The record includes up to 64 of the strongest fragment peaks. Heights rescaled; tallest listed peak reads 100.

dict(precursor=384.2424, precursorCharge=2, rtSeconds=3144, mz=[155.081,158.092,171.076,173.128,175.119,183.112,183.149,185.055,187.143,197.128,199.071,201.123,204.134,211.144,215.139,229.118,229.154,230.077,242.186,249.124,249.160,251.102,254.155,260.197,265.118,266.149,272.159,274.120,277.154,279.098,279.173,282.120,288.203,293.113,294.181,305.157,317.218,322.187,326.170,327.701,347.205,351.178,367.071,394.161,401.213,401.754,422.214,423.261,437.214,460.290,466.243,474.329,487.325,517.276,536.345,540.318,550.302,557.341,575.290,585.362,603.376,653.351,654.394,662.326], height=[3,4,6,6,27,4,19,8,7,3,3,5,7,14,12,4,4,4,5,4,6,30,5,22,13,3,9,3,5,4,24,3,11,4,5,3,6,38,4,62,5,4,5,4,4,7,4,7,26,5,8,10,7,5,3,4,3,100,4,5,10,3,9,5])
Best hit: IPPLTAR (confidence 98%)
PTMs: none; Formula: C35H62N10O9; Calculated mass: 766.4701 Da; Mass error: +0.2 ppm; Intensity explained: 45%; Cleavages seen: 5 of 6; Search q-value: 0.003; Observed mass: 766.470 Da; Termini: one end was not made by the enzyme
Peaks accounted for: y1+ +R at 175.119 | y3+ +TA at 347.205 | y4+ +L at 460.290 | y5+ +P at 557.341 | y5++ at 279.173 | y6+ +P at 654.394 | y6++ at 327.701 | b2+ +IP at 211.144 | y1-NH3+ at 158.092 | y5-NH3+ at 540.318 | a2+ at 183.149 | internal LT-CO at 187.143 | internal LT-H2O at 197.128 | internal LT at 215.139

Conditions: Taxon: Aquifex aeolicus. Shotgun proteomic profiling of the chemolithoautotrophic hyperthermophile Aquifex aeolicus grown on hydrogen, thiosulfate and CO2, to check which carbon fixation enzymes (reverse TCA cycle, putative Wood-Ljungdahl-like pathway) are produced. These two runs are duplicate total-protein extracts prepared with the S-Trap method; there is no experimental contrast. Sample details: strain: VF5; material: cells; medium: SME mineral medium with thiosulfate under H2/CO2; time: late exponential phase; extract: total protein extract (5% SDS), S-Trap digestion. Proteins were proteolysed with trypsin. Which instrument and fragmentation? Q Exactive and HCD.